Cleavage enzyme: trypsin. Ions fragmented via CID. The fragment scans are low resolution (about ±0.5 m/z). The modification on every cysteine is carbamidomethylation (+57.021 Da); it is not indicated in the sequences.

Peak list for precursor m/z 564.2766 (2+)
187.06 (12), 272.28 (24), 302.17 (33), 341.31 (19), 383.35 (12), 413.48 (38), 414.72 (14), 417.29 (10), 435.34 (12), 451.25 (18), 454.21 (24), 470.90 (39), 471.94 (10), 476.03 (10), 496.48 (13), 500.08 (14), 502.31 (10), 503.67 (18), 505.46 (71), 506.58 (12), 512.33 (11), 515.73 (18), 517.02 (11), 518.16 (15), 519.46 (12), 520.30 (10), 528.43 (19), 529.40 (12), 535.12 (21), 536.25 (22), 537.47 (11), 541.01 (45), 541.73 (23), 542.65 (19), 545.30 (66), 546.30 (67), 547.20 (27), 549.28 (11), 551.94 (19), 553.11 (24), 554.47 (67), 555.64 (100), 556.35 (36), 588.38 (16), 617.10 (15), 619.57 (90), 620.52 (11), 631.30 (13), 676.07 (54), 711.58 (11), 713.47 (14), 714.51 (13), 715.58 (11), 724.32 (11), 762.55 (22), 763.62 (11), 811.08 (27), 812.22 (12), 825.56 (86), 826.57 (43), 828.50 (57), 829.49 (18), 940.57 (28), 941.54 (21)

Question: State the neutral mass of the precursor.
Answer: That works out to 1126.539 Da: (m/z − 1.00728) × 2.

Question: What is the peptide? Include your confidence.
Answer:
1) WIDCGIHAR [99%]

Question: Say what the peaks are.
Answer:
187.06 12 unknown
272.28 24 a2
302.17 33 unknown
341.31 19 unknown
383.35 12 y3
413.48 38 unknown
414.72 14 unknown
417.29 10 unknown
435.34 12 unknown
451.25 18 unknown
454.21 24 unknown
470.90 39 unknown
471.94 10 unknown
476.03 10 unknown
496.48 13 y4
500.08 14 unknown
502.31 10 unknown
503.67 18 unknown
505.46 71 unknown
506.58 12 unknown
512.33 11 unknown
515.73 18 unknown
517.02 11 unknown
518.16 15 unknown
519.46 12 unknown
520.30 10 unknown
528.43 19 unknown
529.40 12 unknown
535.12 21 unknown
536.25 22 y5-17
537.47 11 unknown
541.01 45 unknown
541.73 23 unknown
542.65 19 unknown
545.30 66 unknown
546.30 67 unknown
547.20 27 unknown
549.28 11 unknown
551.94 19 unknown
553.11 24 unknown
554.47 67 unknown
555.64 100 precursor-18^2
556.35 36 unknown
588.38 16 unknown
617.10 15 unknown
619.57 90 unknown
620.52 11 unknown
631.30 13 unknown
676.07 54 unknown
711.58 11 unknown
713.47 14 y6
714.51 13 unknown
715.58 11 unknown
724.32 11 unknown
762.55 22 unknown
763.62 11 unknown
811.08 27 unknown
812.22 12 unknown
825.56 86 unknown
826.57 43 unknown
828.50 57 y7
829.49 18 y7+i
940.57 28 unknown
941.54 21 unknown

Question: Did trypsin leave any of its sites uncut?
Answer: Zero missed sites.

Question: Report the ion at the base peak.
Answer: The signal at m/z 555.64 corresponds to precursor-18^2, namely the whole peptide after loss of water.